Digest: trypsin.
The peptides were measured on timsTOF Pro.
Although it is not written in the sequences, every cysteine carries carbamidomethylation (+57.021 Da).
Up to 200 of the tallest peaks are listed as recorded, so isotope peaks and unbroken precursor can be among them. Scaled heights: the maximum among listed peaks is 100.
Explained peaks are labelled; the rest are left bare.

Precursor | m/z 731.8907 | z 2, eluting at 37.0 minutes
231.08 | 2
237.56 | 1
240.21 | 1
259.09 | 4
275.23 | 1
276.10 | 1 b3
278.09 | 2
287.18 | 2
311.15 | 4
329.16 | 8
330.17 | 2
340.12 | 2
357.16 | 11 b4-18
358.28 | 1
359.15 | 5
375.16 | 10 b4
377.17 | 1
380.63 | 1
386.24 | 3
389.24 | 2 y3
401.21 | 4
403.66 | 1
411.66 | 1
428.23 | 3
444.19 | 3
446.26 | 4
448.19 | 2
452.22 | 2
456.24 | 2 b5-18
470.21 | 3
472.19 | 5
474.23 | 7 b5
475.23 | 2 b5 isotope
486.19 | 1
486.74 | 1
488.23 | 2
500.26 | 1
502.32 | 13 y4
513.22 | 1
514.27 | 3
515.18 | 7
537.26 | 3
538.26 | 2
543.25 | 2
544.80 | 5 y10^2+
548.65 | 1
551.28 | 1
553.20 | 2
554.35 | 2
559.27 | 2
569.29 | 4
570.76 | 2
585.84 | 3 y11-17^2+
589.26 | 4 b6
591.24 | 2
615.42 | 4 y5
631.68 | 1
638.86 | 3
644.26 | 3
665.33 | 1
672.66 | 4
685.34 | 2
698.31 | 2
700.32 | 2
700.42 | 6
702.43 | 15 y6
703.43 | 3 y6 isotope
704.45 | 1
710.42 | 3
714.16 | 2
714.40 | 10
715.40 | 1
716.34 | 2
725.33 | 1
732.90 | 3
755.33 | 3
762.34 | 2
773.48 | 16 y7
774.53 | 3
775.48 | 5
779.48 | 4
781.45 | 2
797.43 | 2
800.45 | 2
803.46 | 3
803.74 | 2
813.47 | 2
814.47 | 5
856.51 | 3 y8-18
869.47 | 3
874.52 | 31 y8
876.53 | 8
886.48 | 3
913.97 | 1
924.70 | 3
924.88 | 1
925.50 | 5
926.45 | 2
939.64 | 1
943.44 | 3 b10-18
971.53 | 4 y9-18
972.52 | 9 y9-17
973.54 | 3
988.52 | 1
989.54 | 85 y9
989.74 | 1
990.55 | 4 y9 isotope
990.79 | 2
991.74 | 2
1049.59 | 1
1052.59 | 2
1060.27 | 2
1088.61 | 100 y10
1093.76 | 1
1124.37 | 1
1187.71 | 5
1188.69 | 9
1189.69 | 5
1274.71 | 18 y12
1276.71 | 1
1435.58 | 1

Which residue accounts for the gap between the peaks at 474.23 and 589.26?
A difference of 115.03 is observed; it matches aspartate (D), residue mass 115.03.

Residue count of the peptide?
Its length is 14 residues.

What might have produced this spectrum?
GMSVVDTASILLEK - 99%

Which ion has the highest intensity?
m/z 1088.61 represents y10, namely the last 10 residues (VDTASILLEK), charge 1+.

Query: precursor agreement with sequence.
The calculated m/z comes out at 731.8947, for an error of -5.5 ppm.